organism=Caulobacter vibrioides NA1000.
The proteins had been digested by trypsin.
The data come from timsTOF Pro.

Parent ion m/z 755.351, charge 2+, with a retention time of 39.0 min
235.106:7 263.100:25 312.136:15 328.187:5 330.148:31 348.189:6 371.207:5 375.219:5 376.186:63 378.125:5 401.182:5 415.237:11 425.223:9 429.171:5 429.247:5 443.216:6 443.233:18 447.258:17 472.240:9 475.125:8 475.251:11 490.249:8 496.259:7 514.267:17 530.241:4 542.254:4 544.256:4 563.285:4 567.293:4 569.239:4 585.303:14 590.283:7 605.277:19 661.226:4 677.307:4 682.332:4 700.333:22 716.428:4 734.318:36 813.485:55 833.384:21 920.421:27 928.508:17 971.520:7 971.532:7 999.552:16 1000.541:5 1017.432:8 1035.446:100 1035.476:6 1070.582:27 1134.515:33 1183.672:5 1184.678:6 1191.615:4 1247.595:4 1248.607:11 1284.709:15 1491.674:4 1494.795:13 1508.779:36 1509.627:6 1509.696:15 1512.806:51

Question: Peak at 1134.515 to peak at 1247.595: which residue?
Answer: Spacing 113.080 -> leucine or isoleucine (L/I), residue mass 113.084.

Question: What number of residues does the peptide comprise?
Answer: It contains 13 residues.

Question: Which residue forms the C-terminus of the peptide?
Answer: The residue is lysine (K).

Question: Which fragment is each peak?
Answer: 375.219 (y3); 490.249 (y4); 605.277 (y5); 734.318 (y6); 833.384 (y7); 920.421 (y8); 1035.446 (y9); 1134.515 (y10); 1247.595 (y11); 263.100 (b2); 376.186 (b3); 475.251 (b4); 590.283 (b5); 677.307 (b6); 472.240 (y4-H2O); 1017.432 (y9-H2O); 235.106 (a2); 348.189 (a3); 447.258 (a4); 1509.696 (precursor); 328.187 (int DLV); 475.125 (int EDDD)

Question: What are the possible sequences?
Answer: FDLVDSVEDDDLK, 0.99

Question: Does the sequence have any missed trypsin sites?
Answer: None.

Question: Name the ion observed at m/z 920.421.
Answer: The ion at m/z 920.421 is y8, corresponding to the last 8 residues (SVEDDDLK), charge 1+.